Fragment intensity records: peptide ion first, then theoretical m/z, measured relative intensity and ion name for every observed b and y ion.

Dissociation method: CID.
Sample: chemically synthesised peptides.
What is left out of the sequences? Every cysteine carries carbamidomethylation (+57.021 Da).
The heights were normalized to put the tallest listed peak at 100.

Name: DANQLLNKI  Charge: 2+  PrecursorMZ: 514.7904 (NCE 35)
187.071	7	b2
244.166	2	y4²⁺
260.197	13	y2
301.114	3	b3
374.240	36	y3
421.758	22	y7²⁺
429.173	10	b4
449.243	100	b8²⁺
457.277	7	y8²⁺
487.324	48	y4
542.257	26	b5
600.408	13	y5
655.341	41	b6
728.466	10	y6
769.384	20	b7
842.509	9	y7
897.479	49	b8
913.547	1	y8

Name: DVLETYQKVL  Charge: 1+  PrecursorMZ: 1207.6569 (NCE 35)
359.265	1	y3
457.229	2	b4
487.324	1	y4
558.277	3	b5
650.387	3	y5
721.340	8	b6
751.435	3	y6
849.399	9	b7
880.477	2	y7
977.494	8	b8
993.562	3	y8
1076.562	100	b9
1092.630	4	y9

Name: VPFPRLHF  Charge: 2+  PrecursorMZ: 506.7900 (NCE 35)
166.086	2	y1
197.128	5	b2
299.179	1	b5²⁺
303.145	2	y2
335.195	2	y5²⁺
344.197	5	b3
408.729	24	y6²⁺
416.229	1	y3
424.250	29	b7²⁺
441.250	1	b4
457.256	100	y7²⁺
572.330	1	y4
597.351	1	b5
669.383	32	y5
710.435	2	b6
816.452	17	y6
847.494	3	b7
913.504	3	y7

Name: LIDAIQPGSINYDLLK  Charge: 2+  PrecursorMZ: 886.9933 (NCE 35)
260.197	1	y2
342.202	3	b3
373.281	1	y3
413.239	13	b4
483.269	1	y8²⁺
488.308	1	y4
526.324	11	b5
560.306	1	y10²⁺
624.335	2	y11²⁺
651.371	1	y5
654.382	17	b6
680.877	1	y12²⁺
716.396	1	y13²⁺
751.435	1	b7
765.414	6	y6
773.909	2	y14²⁺
808.456	1	b8
830.451	1	y15²⁺
878.498	2	y7
895.488	1	b9
965.530	2	y8
1008.572	2	b10
1022.552	4	y9
1119.604	100	y10
1122.615	1	b11
1247.663	21	y11
1285.679	1	b12
1360.747	3	y12
1400.706	1	b13
1431.784	1	y13
1513.790	1	b14
1546.811	1	y14
1626.874	1	b15

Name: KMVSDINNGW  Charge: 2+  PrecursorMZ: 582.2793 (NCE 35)
205.097	37	y1
260.143	8	b2
262.119	27	y2
281.139	1	b5²⁺
359.211	77	b3
376.162	15	y3
394.702	1	b7²⁺
446.243	20	b4
451.724	5	b8²⁺
480.234	26	b9²⁺
490.204	58	y4
561.270	34	b5
603.289	16	y5
674.354	100	b6
718.315	16	y6
788.397	72	b7
805.348	55	y7
902.440	47	b8
904.416	14	y8
959.461	89	b9
1035.456	1	y9

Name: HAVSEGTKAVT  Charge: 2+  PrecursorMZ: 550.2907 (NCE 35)
209.103	14	b2
219.134	1	y2
290.171	9	y3
291.138	1	b6²⁺
308.172	7	b3
341.661	1	b7²⁺
395.204	3	b4
396.709	6	y8²⁺
405.709	5	b8²⁺
418.266	2	y4
441.227	17	b9²⁺
446.243	2	y9²⁺
481.761	31	y10²⁺
490.762	100	b10²⁺
519.314	7	y5
524.246	7	b5
576.335	4	y6
581.268	1	b6
682.315	10	b7
705.378	2	y7
792.410	14	y8
810.410	10	b8
881.448	3	b9
891.478	19	y9
962.515	4	y10
980.516	2	b10

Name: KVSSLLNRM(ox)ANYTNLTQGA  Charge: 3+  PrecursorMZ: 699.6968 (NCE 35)
228.171	1	b2
258.163	2	b5²⁺
275.135	6	y3
315.203	1	b3
376.183	4	y4
402.235	1	b4
489.267	3	y5
515.319	3	b5
523.295	2	b9²⁺
558.813	2	b10²⁺
603.310	7	y6
615.835	5	b11²⁺
628.403	4	b6
678.322	8	y12²⁺
704.357	1	y7
735.344	1	y13²⁺
742.446	1	b7
747.890	9	b13²⁺
804.912	8	b14²⁺
848.428	2	y15²⁺
861.454	37	b15²⁺
867.421	4	y8
891.944	3	y16²⁺
898.547	1	b8
911.978	88	b16²⁺
935.460	3	y17²⁺
976.007	100	b17²⁺
981.464	1	y9
984.994	5	y18²⁺
1004.518	6	b18²⁺
1052.501	2	y10
1116.619	1	b10
1199.536	1	y11
1230.662	1	b11

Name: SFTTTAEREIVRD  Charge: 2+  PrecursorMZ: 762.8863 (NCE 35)
235.108	2	b2
290.146	4	y2
336.155	4	b3
389.214	4	y3
394.225	12	y6²⁺
437.203	1	b4
447.719	1	b8²⁺
494.265	5	y8²⁺
502.298	20	y4
512.241	1	b9²⁺
538.251	2	b5
544.788	7	y9²⁺
568.783	1	b10²⁺
595.312	6	y10²⁺
609.288	1	b6
618.317	1	b11²⁺
631.341	12	y5
645.836	5	y11²⁺
696.367	100	b12²⁺
719.370	5	y12²⁺
738.330	3	b7
787.442	7	y6
894.432	6	b8
916.485	1	y7
987.522	1	y8
1023.474	20	b9
1088.569	1	y9
1136.558	14	b10
1189.617	1	y10
1235.627	15	b11
1290.665	1	y11

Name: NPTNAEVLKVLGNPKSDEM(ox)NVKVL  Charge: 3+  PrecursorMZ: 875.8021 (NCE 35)
313.151	2	b3
359.265	6	y3
360.210	1	y6²⁺
427.194	2	b4
458.334	1	y4
482.244	1	y8²⁺
484.264	1	b9²⁺
498.231	3	b5
525.760	3	y9²⁺
572.377	5	y5
589.808	1	y10²⁺
590.340	1	b11²⁺
627.273	4	b6
638.334	6	y11²⁺
675.872	6	b13²⁺
695.356	7	y12²⁺
719.412	5	y6
723.867	15	y13²⁺
724.399	8	b14²⁺
726.342	9	b7
780.409	11	y14²⁺
788.446	10	b15²⁺
829.943	15	y15²⁺
831.962	100	b16²⁺
839.426	16	b8
848.455	61	y7
889.476	7	b17²⁺
893.990	4	y16²⁺
950.532	11	y17²⁺
953.997	6	b18²⁺
963.482	4	y8
967.521	6	b9
1000.066	7	y18²⁺
1027.515	5	b19²⁺
1050.514	6	y9
1064.588	8	y19²⁺
1066.589	7	b10
1084.536	12	b20²⁺
1100.106	18	y20²⁺
1134.070	44	b21²⁺
1157.128	31	y21²⁺
1178.609	2	y10
1179.673	7	b11
1198.118	8	b22²⁺
1207.652	12	y22²⁺
1236.695	4	b12
1247.652	3	b23²⁺
1256.178	2	y23²⁺
1275.661	4	y11
1350.738	5	b13
1389.704	1	y12
1446.726	1	y13
1447.790	1	b14
1559.810	1	y14

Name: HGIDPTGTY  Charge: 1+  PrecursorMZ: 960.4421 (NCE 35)
283.129	1	y2
308.172	4	b3
340.150	1	y3
423.199	100	b4
441.198	1	y4
520.251	20	b5
538.251	53	y5
621.299	10	b6
653.278	17	y6
678.321	15	b7
766.362	4	y7
779.368	39	b8
823.383	7	y8

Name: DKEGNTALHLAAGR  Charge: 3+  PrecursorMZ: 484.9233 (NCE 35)
152.092	1	y3²⁺
175.119	4	y1
187.090	3	b3²⁺
232.140	3	y2
244.129	11	b2
244.153	11	y5²⁺
303.178	8	y3
312.682	25	y6²⁺
323.146	2	b6²⁺
369.224	7	y7²⁺
373.172	10	b3
374.215	35	y4
404.743	10	y8²⁺
430.193	7	b4
455.267	16	y9²⁺
487.299	4	y5
512.288	8	y10²⁺
540.799	75	y11²⁺
544.236	5	b5
575.796	10	b11²⁺
605.320	100	y12²⁺
611.315	8	b12²⁺
624.358	19	y6
639.826	6	b13²⁺
645.284	4	b6
669.368	15	y13²⁺
716.321	4	b7
737.442	7	y7
808.479	4	y8
829.405	8	b8
909.526	1	y9
966.464	1	b9
1079.548	1	b10
1080.591	1	y11
1150.585	1	b11

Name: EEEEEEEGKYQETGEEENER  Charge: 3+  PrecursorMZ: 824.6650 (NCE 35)
259.092	11	b2
304.162	4	y2
338.648	1	y5²⁺
388.135	17	b3
403.170	2	y6²⁺
418.204	14	y3
482.204	17	y8²⁺
517.178	7	b4
545.215	3	b9²⁺
546.726	6	y9²⁺
547.247	37	y4
610.755	17	y10²⁺
626.746	5	b10²⁺
646.220	15	b5
676.290	56	y5
692.287	22	y11²⁺
755.297	27	b12²⁺
756.334	15	y12²⁺
775.263	23	b6
784.845	75	y13²⁺
805.332	50	y6
805.821	50	b13²⁺
849.366	28	y14²⁺
862.354	100	y7
898.853	16	b15²⁺
904.305	14	b7
913.887	59	y15²⁺
961.327	7	b8
963.374	79	b16²⁺
963.401	79	y8
1027.895	9	b17²⁺
1042.930	25	y17²⁺
1089.422	10	b9
1092.444	38	y9
1220.503	4	y10
1252.485	6	b10
1380.544	5	b11
1383.566	1	y11
1509.586	5	b12
1511.661	1	y12
1610.634	1	b13
1796.698	1	b15

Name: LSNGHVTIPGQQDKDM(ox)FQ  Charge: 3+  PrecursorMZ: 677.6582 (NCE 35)
201.123	1	b2
255.127	1	b5²⁺
294.145	6	y2
315.166	1	b3
342.655	1	y5²⁺
355.185	1	b7²⁺
372.188	1	b4
400.168	1	y6²⁺
411.727	7	b8²⁺
441.180	2	y3
460.253	1	b9²⁺
464.197	6	y7²⁺
509.247	3	b5
528.227	3	y8²⁺
552.793	12	b11²⁺
556.207	3	y4
605.264	92	y10²⁺
608.315	8	b6
616.823	9	b12²⁺
661.806	8	y11²⁺
684.302	3	y5
709.363	5	b7
712.330	3	y12²⁺
738.384	2	b14²⁺
761.864	2	y13²⁺
795.897	6	b15²⁺
799.329	15	y6
822.447	81	b8
830.393	1	y14²⁺
858.904	1	y15²⁺
869.415	49	b16²⁺
915.926	4	y16²⁺
919.500	1	b9
927.388	13	y7
942.949	100	b17²⁺
959.442	2	y17²⁺
976.521	3	b10
1055.446	1	y8
1104.580	5	b11
1112.468	3	y9
1209.521	2	y10
1232.638	1	b12
1347.665	1	b13
1590.787	1	b15